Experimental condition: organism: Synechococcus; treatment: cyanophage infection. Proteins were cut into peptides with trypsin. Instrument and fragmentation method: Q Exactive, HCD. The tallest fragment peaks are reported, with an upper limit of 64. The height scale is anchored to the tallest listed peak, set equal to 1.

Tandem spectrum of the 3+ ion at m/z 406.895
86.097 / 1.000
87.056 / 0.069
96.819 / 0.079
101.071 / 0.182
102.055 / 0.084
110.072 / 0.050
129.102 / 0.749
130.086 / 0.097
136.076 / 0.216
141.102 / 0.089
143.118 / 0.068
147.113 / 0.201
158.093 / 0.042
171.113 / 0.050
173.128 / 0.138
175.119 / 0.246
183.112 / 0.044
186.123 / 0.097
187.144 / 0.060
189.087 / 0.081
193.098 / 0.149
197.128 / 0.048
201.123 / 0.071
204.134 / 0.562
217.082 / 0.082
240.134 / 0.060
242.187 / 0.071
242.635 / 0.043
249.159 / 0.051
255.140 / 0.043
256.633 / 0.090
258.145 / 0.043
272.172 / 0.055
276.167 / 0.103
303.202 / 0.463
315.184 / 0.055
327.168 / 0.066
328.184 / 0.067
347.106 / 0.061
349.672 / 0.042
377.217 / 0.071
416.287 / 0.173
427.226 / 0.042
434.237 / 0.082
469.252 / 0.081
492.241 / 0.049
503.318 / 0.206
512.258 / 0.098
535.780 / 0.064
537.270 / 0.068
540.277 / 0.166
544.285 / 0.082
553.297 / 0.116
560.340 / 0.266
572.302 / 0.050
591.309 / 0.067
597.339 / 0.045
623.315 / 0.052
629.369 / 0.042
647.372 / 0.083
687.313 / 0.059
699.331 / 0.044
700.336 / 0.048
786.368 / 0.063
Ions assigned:
147.113	y1
204.134	y2
303.202	y3
416.287	y4
503.318	y5
560.340	y6
647.372	y7
553.297	y11^2
242.187	b2
572.302	b5
129.102	y1-H2O
130.086	y1-NH3
186.123	y2-H2O
315.184	y7-H2O^2
544.285	y11-H2O^2
699.331	b7-NH3
786.368	b8-NH3
173.128	int. SL-CO
183.112	int. SL-H2O
189.087	int. SE-CO
201.123	int. SL
217.082	int. SE
240.134	int. GSL-H2O
258.145	int. GSL
86.097	imm. L/I
87.056	imm. N
102.055	imm. E
First choice: LKSENSGSLVGK (almost certain, 99%)
Chemical formula: C51H91N15O19 | Calculated mass: 1217.6616 Da | Explained intensity: 63% | Cleavages seen: 9 of 11 | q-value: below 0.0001